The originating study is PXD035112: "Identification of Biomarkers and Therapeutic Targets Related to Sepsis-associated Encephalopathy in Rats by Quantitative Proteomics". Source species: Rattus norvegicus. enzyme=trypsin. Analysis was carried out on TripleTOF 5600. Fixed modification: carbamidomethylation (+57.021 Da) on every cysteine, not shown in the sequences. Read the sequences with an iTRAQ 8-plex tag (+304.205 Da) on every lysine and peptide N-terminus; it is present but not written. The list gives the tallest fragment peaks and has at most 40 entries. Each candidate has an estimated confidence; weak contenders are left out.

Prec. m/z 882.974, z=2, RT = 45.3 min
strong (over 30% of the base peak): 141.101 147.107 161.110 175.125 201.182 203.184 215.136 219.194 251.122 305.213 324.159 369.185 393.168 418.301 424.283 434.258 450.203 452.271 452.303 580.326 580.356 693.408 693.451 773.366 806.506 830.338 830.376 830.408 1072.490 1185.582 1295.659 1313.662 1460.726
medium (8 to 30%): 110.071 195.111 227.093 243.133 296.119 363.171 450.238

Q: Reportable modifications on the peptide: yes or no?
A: No, nothing to report.

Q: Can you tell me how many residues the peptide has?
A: Residues: 13.

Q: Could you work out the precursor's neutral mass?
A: 1763.933 Da, the result of (m/z minus 1.00728) times 2.

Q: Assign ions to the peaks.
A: y7 (773.366) | y8 +G (830.376) | y10 +LE (1072.490) | y11 +L (1185.582) | y12 +Q (1313.662) | b4 (806.506) | y12-H2O (1295.659) | a1 (424.283) | cleaved tag (305.213)

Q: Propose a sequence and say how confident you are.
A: {"FQLLEGPPESMGR": 0.99}

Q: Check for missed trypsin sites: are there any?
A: There are none.

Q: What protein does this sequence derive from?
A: Rab GDP dissociation inhibitor alpha (Gdi1, P50398), residues 56 to 68.

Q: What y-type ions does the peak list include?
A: y7, y8, y10, y11 and y12.